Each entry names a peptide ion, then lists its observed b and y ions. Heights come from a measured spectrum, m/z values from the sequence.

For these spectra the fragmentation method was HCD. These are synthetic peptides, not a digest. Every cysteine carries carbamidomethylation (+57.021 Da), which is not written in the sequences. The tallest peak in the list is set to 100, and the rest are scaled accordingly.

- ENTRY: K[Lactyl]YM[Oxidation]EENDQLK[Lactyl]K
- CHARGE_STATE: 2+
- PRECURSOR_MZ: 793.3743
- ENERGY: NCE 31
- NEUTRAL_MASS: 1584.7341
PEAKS
1439.636; 1 "b10"
1385.625; 22 "y10"
1239.520; 8 "b9"
1222.562; 54 "y9"
1126.436; 4 "b8"
1075.527; 42 "y8"
946.484; 23 "y7"
883.350; 2 "b6"
817.441; 25 "y6"
769.307; 6 "b5"
703.398; 23 "y5"
693.316; 3 "y10^2"
640.265; 12 "b4"
620.264; 5 "b9^2"
611.785; 6 "y9^2"
588.372; 16 "y4"
563.721; 1 "b8^2"
511.222; 23 "b3"
460.313; 36 "y3"
409.224; 1 "y6^2"
364.187; 65 "b2"
347.229; 100 "y2"
147.113; 84 "y1"

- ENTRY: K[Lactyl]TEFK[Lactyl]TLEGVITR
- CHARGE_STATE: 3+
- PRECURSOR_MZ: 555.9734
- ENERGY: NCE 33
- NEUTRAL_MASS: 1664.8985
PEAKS
888.515; 22 "y8"
787.467; 30 "y7"
674.383; 96 "y6"
578.282; 18 "b4"
545.341; 100 "y5"
488.319; 14 "y4"
440.227; 17 "b6^2"
431.214; 35 "b3"
389.703; 8 "b5^2"
389.251; 17 "y3"
302.171; 25 "b2"
276.167; 24 "y2"
175.119; 89 "y1"

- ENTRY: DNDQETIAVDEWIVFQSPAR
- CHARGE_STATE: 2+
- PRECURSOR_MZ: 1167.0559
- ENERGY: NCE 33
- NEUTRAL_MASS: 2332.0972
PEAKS
1630.859; 20 "y14"
1517.775; 100 "y13"
1446.738; 37 "y12"
1347.669; 56 "y11"
1232.642; 26 "y10"
1103.600; 67 "y9"
917.520; 25 "y8"
804.436; 37 "y7"
705.368; 82 "y6"
602.205; 21 "b5"
558.299; 34 "y5"
473.163; 18 "b4"
430.241; 34 "y4"
345.104; 29 "b3"
343.209; 37 "y3"
230.077; 37 "b2"
175.119; 65 "y1"